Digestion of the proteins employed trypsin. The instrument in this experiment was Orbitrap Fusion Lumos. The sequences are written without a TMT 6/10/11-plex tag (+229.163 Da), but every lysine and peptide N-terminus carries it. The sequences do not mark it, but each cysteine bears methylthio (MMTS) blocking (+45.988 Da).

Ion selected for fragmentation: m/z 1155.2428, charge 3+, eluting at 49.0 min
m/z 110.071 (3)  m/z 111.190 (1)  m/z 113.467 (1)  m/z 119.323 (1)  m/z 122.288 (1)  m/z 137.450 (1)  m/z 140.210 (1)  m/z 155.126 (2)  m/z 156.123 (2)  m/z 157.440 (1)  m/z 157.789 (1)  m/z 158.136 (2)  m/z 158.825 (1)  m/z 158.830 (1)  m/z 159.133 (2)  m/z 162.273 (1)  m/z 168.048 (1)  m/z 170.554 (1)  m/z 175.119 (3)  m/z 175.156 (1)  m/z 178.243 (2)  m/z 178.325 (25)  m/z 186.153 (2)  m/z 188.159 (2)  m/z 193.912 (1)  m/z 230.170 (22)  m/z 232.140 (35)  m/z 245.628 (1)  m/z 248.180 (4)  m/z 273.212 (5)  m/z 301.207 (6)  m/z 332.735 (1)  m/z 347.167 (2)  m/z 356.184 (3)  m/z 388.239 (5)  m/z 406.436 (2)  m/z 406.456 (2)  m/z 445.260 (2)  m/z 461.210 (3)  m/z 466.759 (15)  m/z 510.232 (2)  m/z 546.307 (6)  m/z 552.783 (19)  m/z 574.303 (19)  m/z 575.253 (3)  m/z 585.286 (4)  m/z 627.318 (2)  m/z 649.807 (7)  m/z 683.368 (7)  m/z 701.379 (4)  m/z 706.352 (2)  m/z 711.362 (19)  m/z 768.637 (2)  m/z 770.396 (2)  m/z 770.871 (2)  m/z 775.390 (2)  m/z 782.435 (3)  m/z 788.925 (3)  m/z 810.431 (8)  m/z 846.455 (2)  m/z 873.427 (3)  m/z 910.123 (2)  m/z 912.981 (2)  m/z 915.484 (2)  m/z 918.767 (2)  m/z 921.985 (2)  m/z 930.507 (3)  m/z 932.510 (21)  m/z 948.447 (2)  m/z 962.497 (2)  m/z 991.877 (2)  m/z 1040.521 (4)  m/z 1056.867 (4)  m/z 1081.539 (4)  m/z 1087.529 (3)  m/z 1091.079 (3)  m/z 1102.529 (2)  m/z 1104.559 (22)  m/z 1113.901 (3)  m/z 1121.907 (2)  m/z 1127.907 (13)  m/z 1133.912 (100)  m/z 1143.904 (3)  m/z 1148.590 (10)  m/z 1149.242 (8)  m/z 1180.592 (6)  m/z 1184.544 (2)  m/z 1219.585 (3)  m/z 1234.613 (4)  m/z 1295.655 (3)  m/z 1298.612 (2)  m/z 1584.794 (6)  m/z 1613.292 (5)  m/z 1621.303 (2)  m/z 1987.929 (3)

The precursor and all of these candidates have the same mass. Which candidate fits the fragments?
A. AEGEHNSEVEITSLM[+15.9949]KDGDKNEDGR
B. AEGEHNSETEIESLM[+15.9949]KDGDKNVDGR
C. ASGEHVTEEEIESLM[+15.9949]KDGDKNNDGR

Answer: C, ASGEHVTEEEIESLM[+15.9949]KDGDKNNDGR. A count of matched b and y ions gives 4 for A, 5 for B and 26 for C.

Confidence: confident
Explained peaks: 1133.912 is p-CH4SO+++, 232.140 is y2+, 1104.559 is y8+, 230.170 is tag ion, 932.510 is y6+, 574.303 is b4+, 552.783 is y8++, 711.362 is b5+, 466.759 is y6++, 1149.242 is p-H2O+++, 810.431 is b6+, 649.807 is b10++, 683.368 is a5+, 546.307 is a4+, 301.207 is b1+, 1180.592 is b17++, 388.239 is b2+, 273.212 is a1+, 701.379 is int DKNN, 1040.521 is b8+, 585.286 is b9++, 782.435 is a6+, 1087.529 is y8-NH3+, 1219.585 is y9+, 788.925 is y10++, 461.210 is y4+, 575.253 is y5+, 110.071 is immonium H, 175.119 is y1+, 356.184 is b5++, 930.507 is y13-CH4SO++, 915.484 is y6-NH3+, 347.167 is y3+, 770.871 is b12++, 1298.612 is b10+, 445.260 is b3+, 962.497 is y13++, 706.352 is b11++